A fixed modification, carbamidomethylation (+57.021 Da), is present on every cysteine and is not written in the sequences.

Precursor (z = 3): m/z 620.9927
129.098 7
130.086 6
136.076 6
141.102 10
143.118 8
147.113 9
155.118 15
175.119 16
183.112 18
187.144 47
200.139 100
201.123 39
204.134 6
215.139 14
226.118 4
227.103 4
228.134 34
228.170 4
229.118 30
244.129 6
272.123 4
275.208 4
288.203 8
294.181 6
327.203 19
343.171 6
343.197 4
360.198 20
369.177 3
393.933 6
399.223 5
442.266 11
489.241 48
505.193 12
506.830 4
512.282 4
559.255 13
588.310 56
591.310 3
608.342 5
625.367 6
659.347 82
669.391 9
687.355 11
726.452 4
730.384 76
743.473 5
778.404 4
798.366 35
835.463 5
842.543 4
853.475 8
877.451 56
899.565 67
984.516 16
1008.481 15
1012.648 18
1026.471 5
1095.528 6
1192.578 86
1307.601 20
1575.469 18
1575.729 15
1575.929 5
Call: NIVVKDPSMFAAVENAR
Confidence: 99%
Elemental formula: C81H133N23O25S; Precursor error: -0.1 ppm; Precursor neutral mass: 1859.956 Da; Residues whose order the peaks leave open: N1-I2, V4-K5, N15-A16
Annotated peaks:
129.098 7 ?
130.086 6 ?
136.076 6 ?
141.102 10 ?
143.118 8 ?
147.113 9 ?
155.118 15 ?
175.119 16 y1
183.112 18 ?
187.144 47 ?
200.139 100 a2
201.123 39 internal VE-CO
204.134 6 ?
215.139 14 ?
226.118 4 ?
227.103 4 ?
228.134 34 b2
228.170 4 internal VK
229.118 30 internal VE
244.129 6 internal KD
272.123 4 ?
275.208 4 ?
288.203 8 ?
294.181 6 ?
327.203 19 b3
343.171 6 y3-NH3
343.197 4 internal VKD
360.198 20 y3
369.177 3 ?
393.933 6 ?
399.223 5 ?
442.266 11 internal VVKD
489.241 48 y4
505.193 12 ?
506.830 4 ?
512.282 4 ?
559.255 13 ?
588.310 56 y5
591.310 3 ?
608.342 5 ?
625.367 6 ?
659.347 82 y6
669.391 9 b6
687.355 11 ?
726.452 4 ?
730.384 76 y7
743.473 5 ?
778.404 4 ?
798.366 35 ?
835.463 5 b8-H2O
842.543 4 ?
853.475 8 b8
877.451 56 y8
899.565 67 ?
984.516 16 b9
1008.481 15 ?
1012.648 18 ?
1026.471 5 ?
1095.528 6 y10
1192.578 86 y11
1307.601 20 y12
1575.469 18 ?
1575.729 15 ?
1575.929 5 ?

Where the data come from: The analysed material came from Schistosoma mansoni. Experimental condition: material: esophageal fragment; time: adult, 45 days after mouse infection. Proteins were cut into peptides with trypsin.